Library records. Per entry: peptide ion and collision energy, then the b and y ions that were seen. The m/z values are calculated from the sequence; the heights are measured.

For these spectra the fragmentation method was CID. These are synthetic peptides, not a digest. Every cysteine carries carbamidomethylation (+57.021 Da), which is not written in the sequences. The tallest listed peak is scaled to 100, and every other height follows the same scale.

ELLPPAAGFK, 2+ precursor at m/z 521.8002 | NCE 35
147.113	1	y1
243.134	12	b2
247.142	1	y5^2
294.181	1	y2
295.668	1	y6^2
344.195	100	y7^2
351.203	4	y3
356.218	16	b3
400.737	12	y8^2
422.240	3	y4
453.271	1	b4
457.279	1	y9^2
493.277	1	y5
550.324	1	b5
590.330	14	y6
621.361	1	b6
687.382	91	y7
692.398	1	b7
749.419	1	b8
800.466	11	y8
896.488	1	b9
913.551	1	y9

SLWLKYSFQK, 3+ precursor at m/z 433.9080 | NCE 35
138.089	1	y2^2
147.113	1	y1
201.123	34	b2
211.624	1	y3^2
255.140	1	y4^2
275.171	1	y2
314.694	2	b5^2
336.671	3	y5^2
387.203	6	b3
396.226	2	b6^2
400.719	4	y6^2
422.240	4	y3
439.742	1	b7^2
457.261	27	y7^2
500.287	2	b4
509.272	3	y4
513.276	1	b8^2
550.300	100	y8^2
577.306	1	b9^2
606.842	3	y9^2
628.382	1	b5
672.335	4	y5
791.445	1	b6
800.430	1	y6
878.477	1	b7
913.514	1	y7
1025.546	1	b8

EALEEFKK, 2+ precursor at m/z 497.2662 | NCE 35
147.113	17	y1
201.087	41	b2
275.208	19	y2
276.163	15	y4^2
314.171	13	b3
397.226	94	y6^2
422.276	75	y3
424.213	9	b7^2
432.745	70	y7^2
443.214	46	b4
551.319	96	y4
572.256	14	b5
680.361	100	y5
719.325	23	b6
793.445	80	y6
847.420	47	b7
864.483	29	y7

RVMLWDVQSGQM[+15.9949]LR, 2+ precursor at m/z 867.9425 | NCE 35
256.177	1	b2
288.203	1	y2
387.217	1	b3
418.208	1	y7^2
435.238	1	y3
500.301	3	b4
525.256	1	y9^2
558.287	2	b9^2
563.297	2	y4
618.296	1	y10^2
620.318	2	y5
650.827	2	b11^2
674.838	1	y11^2
686.381	7	b5
707.350	3	y6
724.345	3	b12^2
740.358	6	y12^2
801.408	100	b6
900.476	4	b7
934.477	51	y8
1028.535	6	b8
1049.504	3	y9
1115.567	3	b9
1172.588	3	b10
1235.584	1	y10
1300.647	2	b11
1348.668	1	y11
1447.682	2	b12
1479.708	1	y12
1560.766	2	b13
1578.777	2	y13

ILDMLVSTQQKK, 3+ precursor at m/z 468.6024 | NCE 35
147.113	1	y1
202.137	1	y3^2
227.175	6	b2
266.166	1	y4^2
275.208	1	y2
316.690	1	y5^2
342.202	1	b3
360.206	1	y6^2
403.266	1	y3
409.740	1	y7^2
473.243	1	b4
531.325	1	y4
531.802	4	y9^2
586.327	1	b5
589.316	100	y10^2
629.347	1	b11^2
632.373	1	y5
645.858	19	y11^2
685.395	1	b6
719.405	1	y6
772.427	1	b7
818.473	1	y7
873.475	1	b8
931.557	1	y8
1062.598	1	y9
1129.592	1	b10

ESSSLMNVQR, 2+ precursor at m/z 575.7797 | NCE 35
175.119	13	y1
217.082	3	b2
303.178	35	y2
304.114	6	b3
324.168	1	y5^2
380.710	3	y6^2
391.146	2	b4
402.246	39	y3
424.226	6	y7^2
504.230	14	b5
511.258	12	y9^2
516.289	87	y4
635.271	8	b6
647.329	100	y5
749.313	3	b7
760.413	18	y6
847.445	9	y7
848.382	8	b8
934.477	8	y8
976.440	8	b9
1021.510	1	y9